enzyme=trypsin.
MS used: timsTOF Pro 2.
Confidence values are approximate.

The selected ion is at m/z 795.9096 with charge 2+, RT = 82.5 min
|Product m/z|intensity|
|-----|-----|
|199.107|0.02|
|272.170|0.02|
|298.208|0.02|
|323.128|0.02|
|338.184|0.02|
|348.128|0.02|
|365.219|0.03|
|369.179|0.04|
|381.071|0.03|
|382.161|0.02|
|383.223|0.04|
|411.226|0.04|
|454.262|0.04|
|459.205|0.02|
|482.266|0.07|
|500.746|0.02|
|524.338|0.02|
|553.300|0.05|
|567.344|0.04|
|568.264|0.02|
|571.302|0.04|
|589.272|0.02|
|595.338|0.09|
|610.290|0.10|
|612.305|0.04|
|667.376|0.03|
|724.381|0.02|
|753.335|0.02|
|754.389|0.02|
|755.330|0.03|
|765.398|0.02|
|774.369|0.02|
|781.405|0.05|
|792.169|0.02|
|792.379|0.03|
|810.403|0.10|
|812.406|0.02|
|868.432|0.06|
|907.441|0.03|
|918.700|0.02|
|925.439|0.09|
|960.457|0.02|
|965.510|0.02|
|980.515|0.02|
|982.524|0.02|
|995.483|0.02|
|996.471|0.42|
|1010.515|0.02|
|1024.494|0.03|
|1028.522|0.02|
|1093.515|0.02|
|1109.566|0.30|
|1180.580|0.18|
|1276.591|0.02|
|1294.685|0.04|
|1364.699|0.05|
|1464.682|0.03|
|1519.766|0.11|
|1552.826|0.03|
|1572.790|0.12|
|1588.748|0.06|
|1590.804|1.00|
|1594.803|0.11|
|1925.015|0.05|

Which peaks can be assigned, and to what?
338.184 -> y2, 610.290 -> y5, 810.403 -> y7, 925.439 -> y8, 996.471 -> y9, 1109.566 -> y10, 1180.580 -> y11, 1364.699 -> y13, 411.226 -> b4, 482.266 -> b5, 595.338 -> b6, 781.405 -> b8, 868.432 -> b9, 907.441 -> y8-H2O, 199.107 -> a2, 454.262 -> a5, 567.344 -> a6, 1590.804 -> precursor

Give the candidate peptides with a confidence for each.
PEALALADSLGSQYR
Confidence in the match: 99%
Alternatives: none close

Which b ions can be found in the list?
b4, b5, b6, b8 and b9.

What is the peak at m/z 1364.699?
The peak at m/z 1364.699 is y13: the last 13 residues (ALALADSLGSQYR), charge 1+.

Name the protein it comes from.
Periplakin (PPL, O60437), residues 457 to 471.

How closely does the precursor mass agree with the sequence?
We calculate m/z 795.9097, so the error is -0.2 ppm.